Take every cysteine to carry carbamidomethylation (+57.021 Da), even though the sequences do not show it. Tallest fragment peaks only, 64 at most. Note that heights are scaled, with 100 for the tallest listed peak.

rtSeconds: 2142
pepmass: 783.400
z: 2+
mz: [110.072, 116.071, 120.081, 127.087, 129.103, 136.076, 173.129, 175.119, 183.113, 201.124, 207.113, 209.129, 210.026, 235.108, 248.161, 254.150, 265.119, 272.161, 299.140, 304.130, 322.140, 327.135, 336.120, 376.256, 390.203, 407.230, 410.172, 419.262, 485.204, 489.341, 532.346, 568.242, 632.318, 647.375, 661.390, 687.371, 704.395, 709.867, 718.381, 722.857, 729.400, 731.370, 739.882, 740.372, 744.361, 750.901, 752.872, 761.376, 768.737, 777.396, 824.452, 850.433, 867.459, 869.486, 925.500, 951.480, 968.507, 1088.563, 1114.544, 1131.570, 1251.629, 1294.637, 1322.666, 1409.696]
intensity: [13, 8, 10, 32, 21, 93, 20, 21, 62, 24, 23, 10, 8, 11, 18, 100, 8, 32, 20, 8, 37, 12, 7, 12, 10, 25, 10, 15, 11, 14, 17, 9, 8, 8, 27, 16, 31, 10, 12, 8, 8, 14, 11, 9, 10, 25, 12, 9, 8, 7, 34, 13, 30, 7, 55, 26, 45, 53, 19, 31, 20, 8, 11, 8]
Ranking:
* ISAYYTYGDLK(carb)TK, probability 0.90
Monoisotopic mass: 1564.7773 Da | Bonds covered: 10 of 12 | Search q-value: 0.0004 | Protein: Short chain amide porin (NITINOP_3364, A0A0S4KWX2) | Protein positions: 388-400 | Taxon: Candidatus Nitrospira | Precursor neutral mass: 1564.785 Da | Order not fixed by the main ion series: I1-S2, T12-K13
Ion assignments: {"b3-H2O": 254.150, "Y immonium": 136.076, "b2-H2O": 183.113, "y8": 968.507, "internal SAY": 322.140, "b3": 272.161, "y9": 1131.570, "y6": 704.395, "y7": 867.459, "y8-NH3": 951.480, "b2": 201.124, "internal AY-CO": 207.113, "y1-H2O": 129.103, "a2": 173.129, "internal YY-CO": 299.140, "y9-NH3": 1114.544, "y2": 248.161, "y4": 532.346, "y6-NH3": 687.371, "y3": 419.262, "y7-NH3": 850.433, "internal YY": 327.135, "internal AY": 235.108, "internal SAYY": 485.204, "y10": 1294.637, "internal YT": 265.119, "internal SAY-H2O": 304.130, "y5": 647.375, "internal YGD": 336.120}

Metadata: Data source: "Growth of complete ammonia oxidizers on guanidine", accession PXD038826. organism=Candidatus Nitrospira inopinata. Protein digestion was performed with trypsin. The instrument was Q Exactive HF, and the fragmentation method was HCD.